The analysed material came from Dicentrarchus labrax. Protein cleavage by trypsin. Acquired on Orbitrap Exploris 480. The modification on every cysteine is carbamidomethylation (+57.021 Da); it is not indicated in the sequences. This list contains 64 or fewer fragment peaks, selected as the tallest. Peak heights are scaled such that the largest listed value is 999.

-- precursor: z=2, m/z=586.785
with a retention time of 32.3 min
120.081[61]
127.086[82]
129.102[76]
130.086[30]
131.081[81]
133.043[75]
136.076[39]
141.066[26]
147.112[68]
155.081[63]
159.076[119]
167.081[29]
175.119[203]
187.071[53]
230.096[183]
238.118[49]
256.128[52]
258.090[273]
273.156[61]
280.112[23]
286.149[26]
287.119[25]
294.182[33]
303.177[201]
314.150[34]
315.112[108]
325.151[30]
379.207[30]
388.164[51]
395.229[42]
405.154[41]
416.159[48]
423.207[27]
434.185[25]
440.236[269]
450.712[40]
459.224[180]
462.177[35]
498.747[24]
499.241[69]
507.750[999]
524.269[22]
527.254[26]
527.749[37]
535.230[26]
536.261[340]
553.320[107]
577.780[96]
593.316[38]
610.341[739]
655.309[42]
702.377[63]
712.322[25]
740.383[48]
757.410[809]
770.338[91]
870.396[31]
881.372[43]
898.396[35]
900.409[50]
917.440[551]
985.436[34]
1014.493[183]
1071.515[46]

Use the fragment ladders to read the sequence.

Given a precursor m/z of 586.785 and a charge of 2+, the neutral mass equals 1171.555 Da.

y ions in order from the C-terminus, measured from water plus a proton (19.018):
y1 175.119: +156.101 = R
y2 303.177: +128.058 = Q
y3 440.236: +137.059 = H
y4 553.320: +113.084 = L/I
y5 610.341: +57.021 = G
y6 757.410: +147.069 = F
y7 917.440: +160.030 = C(+57.02)
y8 1014.493: +97.053 = P
y9 1071.515: +57.022 = G
From the final y ion to the whole peptide (MH+): 101.05 = T

With a proton (1.007) as the starting point, the b ladder from the N-terminus reads:
b2 159.076: +158.069 = a gap (could be A + S, or G + T, in either order)
b3 256.128: +97.052 = P
b4 416.159: +160.031 = C(+57.02)
b 870.396: +454.237 = a gap of unknown composition
Step from the final b ion to the whole peptide (MH+ - H2O): 284.16 = a gap (could be Q + R, in either order)

The spectrum is assigned to TGPCFGLHQR, calculated mass 1171.556 Da. The masses do not tell L from I, so that choice is not read from the ladders.

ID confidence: high
What each peak is:
507.75,y8^2
757.41,y6
610.34,y5
917.44,y7
536.26,y9^2
258.09,PC internal
440.24,y3
175.12,y1
303.18,y2
230.10,PC-28 internal
1014.49,y8
459.22,y7^2
159.08,b2
315.11,GPC internal
553.32,y4
577.78,p-18^2
127.09,GP-28 internal
131.08,a2
133.04,imm. C(cam)
499.24,y8-17^2
155.08,GP internal
120.08,imm. F
256.13,b3
388.16,a4
900.41,y7-17
238.12,b3-18
740.38,y6-17
416.16,b4
1071.52,y9
450.71,y7-17^2
593.32,y5-17
527.75,y9-17^2
462.18,GPCF internal
870.40,b8
379.21,y6^2
423.21,y3-17
141.07,b2-18
286.15,y2-17
712.32,PCFGLH internal